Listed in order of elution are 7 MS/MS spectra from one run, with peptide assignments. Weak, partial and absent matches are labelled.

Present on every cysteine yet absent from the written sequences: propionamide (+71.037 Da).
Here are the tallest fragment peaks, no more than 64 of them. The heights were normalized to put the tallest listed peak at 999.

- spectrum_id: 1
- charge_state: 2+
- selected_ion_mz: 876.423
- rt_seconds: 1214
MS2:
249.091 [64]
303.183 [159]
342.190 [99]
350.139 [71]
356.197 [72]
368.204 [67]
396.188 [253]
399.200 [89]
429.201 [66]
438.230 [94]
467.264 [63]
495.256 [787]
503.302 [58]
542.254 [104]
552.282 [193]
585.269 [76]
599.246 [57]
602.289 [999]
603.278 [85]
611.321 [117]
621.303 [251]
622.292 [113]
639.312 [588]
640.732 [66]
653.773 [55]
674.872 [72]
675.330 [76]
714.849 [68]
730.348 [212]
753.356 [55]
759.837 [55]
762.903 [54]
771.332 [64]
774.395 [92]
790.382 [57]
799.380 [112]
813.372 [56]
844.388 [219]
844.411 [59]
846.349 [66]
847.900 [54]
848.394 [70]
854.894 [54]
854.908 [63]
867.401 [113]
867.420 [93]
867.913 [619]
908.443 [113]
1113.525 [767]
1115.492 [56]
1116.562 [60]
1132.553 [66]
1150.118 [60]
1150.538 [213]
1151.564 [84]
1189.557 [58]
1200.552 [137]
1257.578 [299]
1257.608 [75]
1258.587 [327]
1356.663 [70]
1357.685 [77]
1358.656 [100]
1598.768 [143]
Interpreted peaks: no ion series assigned
Ranking: unassigned

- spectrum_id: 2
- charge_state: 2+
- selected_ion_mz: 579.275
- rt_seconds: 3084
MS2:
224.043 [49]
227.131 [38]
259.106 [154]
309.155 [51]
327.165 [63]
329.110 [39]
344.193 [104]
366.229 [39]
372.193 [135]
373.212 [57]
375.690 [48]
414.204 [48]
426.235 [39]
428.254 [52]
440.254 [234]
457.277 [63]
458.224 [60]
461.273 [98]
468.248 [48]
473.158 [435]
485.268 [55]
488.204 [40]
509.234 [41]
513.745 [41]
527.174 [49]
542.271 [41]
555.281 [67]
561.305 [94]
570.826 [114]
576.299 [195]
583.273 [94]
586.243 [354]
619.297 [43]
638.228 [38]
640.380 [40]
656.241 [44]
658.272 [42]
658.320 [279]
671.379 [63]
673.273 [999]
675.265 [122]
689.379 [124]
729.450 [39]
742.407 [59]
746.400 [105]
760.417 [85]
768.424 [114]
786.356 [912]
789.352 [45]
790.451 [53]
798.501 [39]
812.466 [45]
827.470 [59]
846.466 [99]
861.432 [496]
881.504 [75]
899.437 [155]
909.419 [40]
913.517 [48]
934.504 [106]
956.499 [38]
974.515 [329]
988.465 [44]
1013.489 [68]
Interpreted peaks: no ion series assigned
Ranking: unknown

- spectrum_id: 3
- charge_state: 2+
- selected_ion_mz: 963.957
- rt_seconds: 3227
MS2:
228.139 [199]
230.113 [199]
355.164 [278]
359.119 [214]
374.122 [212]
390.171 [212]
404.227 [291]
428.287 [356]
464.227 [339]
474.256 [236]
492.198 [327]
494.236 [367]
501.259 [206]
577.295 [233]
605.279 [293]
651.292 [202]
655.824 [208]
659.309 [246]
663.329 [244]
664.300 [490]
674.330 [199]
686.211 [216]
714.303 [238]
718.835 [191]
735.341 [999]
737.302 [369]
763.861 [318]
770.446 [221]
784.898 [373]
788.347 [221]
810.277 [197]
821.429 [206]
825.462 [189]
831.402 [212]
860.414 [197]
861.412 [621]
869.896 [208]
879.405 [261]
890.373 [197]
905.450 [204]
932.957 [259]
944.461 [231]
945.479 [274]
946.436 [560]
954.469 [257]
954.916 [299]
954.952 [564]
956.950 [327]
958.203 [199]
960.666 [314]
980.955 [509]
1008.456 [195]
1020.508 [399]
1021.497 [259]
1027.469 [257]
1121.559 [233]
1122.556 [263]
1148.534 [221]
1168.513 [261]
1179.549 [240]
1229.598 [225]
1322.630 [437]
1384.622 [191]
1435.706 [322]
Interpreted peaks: no ion series assigned
Ranking: unidentified

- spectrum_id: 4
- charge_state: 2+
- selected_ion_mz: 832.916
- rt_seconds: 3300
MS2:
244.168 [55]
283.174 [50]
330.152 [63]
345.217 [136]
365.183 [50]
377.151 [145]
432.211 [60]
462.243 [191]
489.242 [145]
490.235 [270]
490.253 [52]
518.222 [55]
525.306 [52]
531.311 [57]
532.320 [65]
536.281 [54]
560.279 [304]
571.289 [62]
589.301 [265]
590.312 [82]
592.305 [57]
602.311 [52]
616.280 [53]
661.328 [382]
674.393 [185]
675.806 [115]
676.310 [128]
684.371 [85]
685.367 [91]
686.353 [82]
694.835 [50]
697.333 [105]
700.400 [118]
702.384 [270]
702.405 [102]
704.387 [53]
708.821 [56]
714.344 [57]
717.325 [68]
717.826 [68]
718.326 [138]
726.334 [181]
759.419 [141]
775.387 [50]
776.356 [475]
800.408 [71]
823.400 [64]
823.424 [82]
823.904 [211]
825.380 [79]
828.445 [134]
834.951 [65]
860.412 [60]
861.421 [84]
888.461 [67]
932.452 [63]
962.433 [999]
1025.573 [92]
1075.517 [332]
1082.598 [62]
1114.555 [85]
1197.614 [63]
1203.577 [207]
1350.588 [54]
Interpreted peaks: no ion series assigned
Ranking: not identified
Some peaks fit a peptide that may have been co-isolated: LVTM[Oxidation]QIWDTAGQER, charge 2, m/z 832.42; its peaks: y_4 489.242, y_5 560.279, b_5 589.301, y_6 661.328, b_6 702.384, y_7 776.356, b_7 888.461, y_8 962.433, y_9 1075.517, y_10 1203.577

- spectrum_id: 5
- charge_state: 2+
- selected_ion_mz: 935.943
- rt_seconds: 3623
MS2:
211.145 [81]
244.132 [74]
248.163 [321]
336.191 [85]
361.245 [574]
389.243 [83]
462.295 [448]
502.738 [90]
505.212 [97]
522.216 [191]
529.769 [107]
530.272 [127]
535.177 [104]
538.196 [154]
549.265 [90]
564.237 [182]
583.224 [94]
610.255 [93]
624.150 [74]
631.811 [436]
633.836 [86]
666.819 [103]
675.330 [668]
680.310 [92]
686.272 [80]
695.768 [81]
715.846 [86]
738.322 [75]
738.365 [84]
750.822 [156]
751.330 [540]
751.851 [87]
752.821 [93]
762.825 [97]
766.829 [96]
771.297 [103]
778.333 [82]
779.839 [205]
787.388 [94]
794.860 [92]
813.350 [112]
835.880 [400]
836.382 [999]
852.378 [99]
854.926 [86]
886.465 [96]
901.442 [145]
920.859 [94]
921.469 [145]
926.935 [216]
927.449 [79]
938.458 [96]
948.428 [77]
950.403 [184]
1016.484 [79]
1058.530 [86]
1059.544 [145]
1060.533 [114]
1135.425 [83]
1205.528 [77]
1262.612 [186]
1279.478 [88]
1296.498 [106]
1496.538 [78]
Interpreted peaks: no ion series assigned
Ranking: no confident match

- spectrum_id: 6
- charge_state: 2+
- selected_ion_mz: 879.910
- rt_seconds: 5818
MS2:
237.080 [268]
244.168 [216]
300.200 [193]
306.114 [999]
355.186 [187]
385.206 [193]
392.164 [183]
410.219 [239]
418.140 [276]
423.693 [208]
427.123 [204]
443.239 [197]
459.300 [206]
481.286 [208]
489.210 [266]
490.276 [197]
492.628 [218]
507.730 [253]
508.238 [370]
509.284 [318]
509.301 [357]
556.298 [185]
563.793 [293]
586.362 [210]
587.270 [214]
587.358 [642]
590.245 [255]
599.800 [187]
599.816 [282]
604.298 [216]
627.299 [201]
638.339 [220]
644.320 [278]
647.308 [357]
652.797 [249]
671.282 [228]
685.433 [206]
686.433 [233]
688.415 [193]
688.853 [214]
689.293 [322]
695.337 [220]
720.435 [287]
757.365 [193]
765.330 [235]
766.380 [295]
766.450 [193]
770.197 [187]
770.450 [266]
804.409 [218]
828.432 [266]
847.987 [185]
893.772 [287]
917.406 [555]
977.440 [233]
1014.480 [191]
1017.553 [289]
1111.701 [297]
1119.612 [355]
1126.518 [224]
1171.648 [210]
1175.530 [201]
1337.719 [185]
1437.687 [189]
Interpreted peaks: no ion series assigned
Ranking: no peptide assigned

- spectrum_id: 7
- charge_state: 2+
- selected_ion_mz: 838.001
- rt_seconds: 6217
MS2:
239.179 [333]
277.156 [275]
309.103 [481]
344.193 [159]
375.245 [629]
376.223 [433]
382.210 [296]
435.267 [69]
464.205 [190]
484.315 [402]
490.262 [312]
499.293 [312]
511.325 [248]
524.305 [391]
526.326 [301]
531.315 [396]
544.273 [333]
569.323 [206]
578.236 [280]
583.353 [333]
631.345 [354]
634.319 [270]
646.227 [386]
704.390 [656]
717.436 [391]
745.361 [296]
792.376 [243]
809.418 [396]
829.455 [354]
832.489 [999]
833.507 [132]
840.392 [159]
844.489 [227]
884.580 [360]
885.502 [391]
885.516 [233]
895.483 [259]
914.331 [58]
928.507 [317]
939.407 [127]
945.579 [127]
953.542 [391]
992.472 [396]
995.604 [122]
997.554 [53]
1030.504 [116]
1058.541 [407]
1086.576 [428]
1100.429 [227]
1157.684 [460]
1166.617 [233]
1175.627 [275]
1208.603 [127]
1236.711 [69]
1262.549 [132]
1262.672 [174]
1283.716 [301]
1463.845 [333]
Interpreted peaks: no ion series assigned
Ranking: none found

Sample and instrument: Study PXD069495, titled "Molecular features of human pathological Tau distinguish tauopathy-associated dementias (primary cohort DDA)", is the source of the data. Derived from Homo sapiens. Experimental condition: material: cerebral cortex; clinical group: Alzheimer disease; extract: sarkosyl-insoluble fraction. Protein cleavage by trypsin. These spectra were measured on timsTOF Pro.